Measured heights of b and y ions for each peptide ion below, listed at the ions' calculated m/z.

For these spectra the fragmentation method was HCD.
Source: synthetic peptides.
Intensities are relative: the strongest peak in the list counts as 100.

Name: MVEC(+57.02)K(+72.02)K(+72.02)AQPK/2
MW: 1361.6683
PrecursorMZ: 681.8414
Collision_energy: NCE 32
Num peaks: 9
147.11 74 y_1
231.12 66 b_2
244.17 100 y_2
360.16 9 b_3
372.22 9 y_3
422.25 7 y_6^2
443.26 35 y_4
643.38 21 y_5
843.49 20 y_6

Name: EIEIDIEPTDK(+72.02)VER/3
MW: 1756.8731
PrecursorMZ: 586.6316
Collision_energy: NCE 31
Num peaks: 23
175.12 38 y_1
243.13 39 b_2
302.18 1 y_4^2
304.16 18 y_2
359.69 1 y_5^2
372.18 26 b_3
403.23 26 y_3
410.21 2 y_6^2
458.74 90 y_7^2
485.26 5 b_4
523.26 2 y_8^2
600.29 32 b_5
603.35 40 y_4
713.37 9 b_6
718.37 36 y_5
792.39 1 b_13^2
819.42 34 y_6
842.41 4 b_7
916.47 100 y_7
939.47 1 b_8
1045.52 4 y_8
1158.60 2 y_9
1273.63 1 y_10

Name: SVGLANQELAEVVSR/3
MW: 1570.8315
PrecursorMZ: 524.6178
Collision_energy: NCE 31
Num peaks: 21
175.12 100 y_1
187.11 59 b_2
244.13 25 b_3
262.15 69 y_2
361.22 42 y_3
387.23 2 y_7^2
428.25 15 b_5
460.29 62 y_4
542.29 5 b_6
589.33 47 y_5
608.32 2 y_11^2
660.37 76 y_6
670.35 10 b_7
693.37 8 y_13^2
773.45 44 y_7
799.39 9 b_8
902.49 8 y_8
912.48 7 b_9
983.52 1 b_10
1112.56 3 b_11
1144.60 5 y_10

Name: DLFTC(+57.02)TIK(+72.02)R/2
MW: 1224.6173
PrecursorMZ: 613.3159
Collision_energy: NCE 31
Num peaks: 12
175.12 44 y_1
229.12 100 b_2
295.19 1 y_4^2
375.24 23 y_2
376.19 29 b_3
477.23 10 b_4
488.32 32 y_3
499.26 1 y_7^2
555.80 1 y_8^2
589.37 65 y_4
851.40 1 b_7
997.51 1 y_7